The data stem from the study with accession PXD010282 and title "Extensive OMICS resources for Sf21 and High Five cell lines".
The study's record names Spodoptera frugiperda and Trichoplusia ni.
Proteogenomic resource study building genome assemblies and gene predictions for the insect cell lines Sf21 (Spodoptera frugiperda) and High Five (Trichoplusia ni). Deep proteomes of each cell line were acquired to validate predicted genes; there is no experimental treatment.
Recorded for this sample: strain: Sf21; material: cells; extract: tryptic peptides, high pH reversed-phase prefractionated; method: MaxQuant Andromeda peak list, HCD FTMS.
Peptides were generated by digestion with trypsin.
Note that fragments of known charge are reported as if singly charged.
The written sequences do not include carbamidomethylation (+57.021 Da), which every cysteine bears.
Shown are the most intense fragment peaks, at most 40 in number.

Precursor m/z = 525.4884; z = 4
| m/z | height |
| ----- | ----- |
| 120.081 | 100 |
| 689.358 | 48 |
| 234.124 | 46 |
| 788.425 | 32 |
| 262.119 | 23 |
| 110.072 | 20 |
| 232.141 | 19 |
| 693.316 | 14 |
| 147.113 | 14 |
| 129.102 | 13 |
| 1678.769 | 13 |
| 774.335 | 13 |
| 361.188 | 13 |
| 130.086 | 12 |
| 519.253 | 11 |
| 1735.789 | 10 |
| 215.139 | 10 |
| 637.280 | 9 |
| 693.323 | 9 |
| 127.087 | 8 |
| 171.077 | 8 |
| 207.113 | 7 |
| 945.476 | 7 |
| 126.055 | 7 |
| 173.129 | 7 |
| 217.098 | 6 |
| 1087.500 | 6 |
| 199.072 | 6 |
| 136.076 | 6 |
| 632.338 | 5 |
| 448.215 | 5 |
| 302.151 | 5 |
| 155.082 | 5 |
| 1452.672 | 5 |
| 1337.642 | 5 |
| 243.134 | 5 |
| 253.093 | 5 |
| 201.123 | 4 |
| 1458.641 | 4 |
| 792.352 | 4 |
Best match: ESFGPEDHIEALHCQAMK (fairly high, 90%)
Modifications: only the fixed ones
Error: -0.2 ppm
Intensity explained: 42%
Bonds covered: 8 of 17
Fragment matches: 110.072 Imm-H, 120.081 Imm-F, 129.102 y1-H2O, 130.086 y1-NH3, 147.113 y1, 199.072 b2-H2O, 302.151 int(FGP), 637.280 y5, 774.335 y6, 1087.500 y9, 1337.642 y11, 1452.672 y12, 1678.769 y14, 1735.789 y15